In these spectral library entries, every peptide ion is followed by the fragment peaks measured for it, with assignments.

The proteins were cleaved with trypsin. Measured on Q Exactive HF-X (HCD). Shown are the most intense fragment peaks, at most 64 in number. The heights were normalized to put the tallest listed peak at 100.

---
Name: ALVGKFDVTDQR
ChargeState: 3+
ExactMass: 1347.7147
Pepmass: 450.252
MZ: [157.136,129.104,303.181,343.681,686.356,185.167,880.428,186.126,185.131,147.115,733.356,384.740,199.183,519.258,582.811,232.144,618.328,533.276,460.258,104.055,175.122,572.349,589.304,120.083,136.078,639.347,213.162,676.361,227.178,130.088,432.267,504.766,671.416,547.294,552.801,187.110,227.106,768.475,199.110,193.100,559.290,300.922,418.209,497.284,101.073,110.073,233.150,609.344,552.309,169.136,394.220,246.183,285.198,731.418,444.286,448.223,601.407,603.323,143.119,672.389,234.148,260.200,286.155,205.099]
rel_int: [100,74,71,64,48,46,46,33,30,27,26,24,23,21,19,18,18,18,16,15,15,15,15,15,13,13,12,12,11,11,10,10,10,10,10,10,10,9,9,8,8,7,7,7,7,7,6,6,6,6,6,5,5,5,5,5,5,5,5,5,4,4,4,4]
annotation: ["a2",null,"y2",null,null,null,"y7",null,"b2",null,"y6",null,null,"y4","y10(2+)",null,"y5","y9(2+)",null,null,"y1",null,null,"Imm-F",null,null,null,null,null,null,"internal VGKF","y8(2+)",null,null,null,null,null,null,null,null,null,null,"y3",null,"Imm-Q",null,null,null,null,null,null,null,null,"b7",null,"internal GKFD",null,null,null,null,null,null,"y2-NH3",null]
Estimated confidence: 0.99

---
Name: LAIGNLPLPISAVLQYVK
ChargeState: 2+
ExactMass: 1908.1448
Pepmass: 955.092
MZ: [1327.815,452.256,1117.675,469.283,582.368,285.159,537.349,565.341,424.260,554.373,356.197,185.131,398.244,650.397,441.287,339.170,907.537,381.217,253.194,183.151,1082.634,370.250,678.426,559.341,211.147,298.216,924.509,353.223,1181.707,409.251,1037.586,792.513,1441.897,172.074,919.574,791.509,1150.680,1440.906,549.319,147.530,1230.766,129.104,157.135,1611.964,147.642,355.238,749.463,466.306,709.431,662.394,468.288,237.127,421.288,366.280,581.374,564.359,820.503,242.152,311.175,1365.776,664.914,495.299,664.431,660.259]
rel_int: [100,50,41,34,27,25,21,19,18,13,13,12,11,10,10,9,9,8,8,7,7,7,6,6,6,6,6,6,5,5,5,5,5,5,5,5,5,5,4,4,4,4,4,4,4,4,4,4,4,3,3,3,3,3,3,3,3,3,3,3,3,3,3,3]
annotation: ["y12","b5-NH3","y10","b5","b6","internal IGN",null,"b6-NH3",null,"a6","internal AIGN","b2","internal IGNL","y5","a5",null,"y8",null,null,"internal LP-CO",null,null,null,"y10(2+)","internal LP","b3",null,null,null,"y3",null,"b8",null,"internal GN",null,null,null,"y13",null,null,"y11","y1-H2O","a2","y15",null,"b4","y6",null,null,"b7-NH3","internal PISAV",null,"internal LPLP",null,"internal PISAVL","b6-H2O","y7","internal LQ",null,null,null,null,null,null]
Estimated confidence: 0.99

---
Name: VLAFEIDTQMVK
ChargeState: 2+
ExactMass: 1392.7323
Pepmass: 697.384
MZ: [185.167,213.163,1181.602,963.493,834.449,284.200,1110.565,721.365,191.120,606.336,120.083,219.116,277.122,909.441,147.115,348.160,228.137,377.227,780.400,505.290,461.244,403.275,300.951,752.404,185.133,200.142,249.126,945.480,246.184,639.318,130.088,157.136,1050.544,476.184,1294.673,129.104,1007.550,936.437,1022.538,821.424,319.201,560.312,215.141,345.145,665.369,1068.541,1035.506,1167.617,525.770,805.377,332.201,891.428,941.459,187.147,101.073,1165.550,575.258,239.179,216.102,488.259,248.164,300.908,946.468,1034.517]
rel_int: [100,96,59,40,37,37,35,26,21,20,19,16,12,11,11,10,9,7,6,6,6,6,6,5,5,5,5,5,5,5,4,4,4,4,4,4,4,4,4,3,3,3,3,3,3,3,3,3,3,3,3,3,3,3,3,3,3,3,3,3,3,3,3,2]
annotation: ["a2","b2","y10","y8","y7","b3","y9","y6","internal AF-CO","y5","Imm-F","internal AF","internal FE",null,"y1","internal AFE",null,"y3",null,"y4","internal LAFE",null,null,null,"internal LA",null,"internal FE-CO","y8-H2O","y2",null,"y1-NH3","internal LA-CO",null,"internal DTQM",null,"y1-H2O",null,null,null,null,null,"b5",null,"internal DTQ",null,null,null,null,null,null,"internal LAF",null,null,null,"Imm-Q",null,null,null,null,"y4-NH3",null,null,"y8-NH3",null]
Estimated confidence: 0.99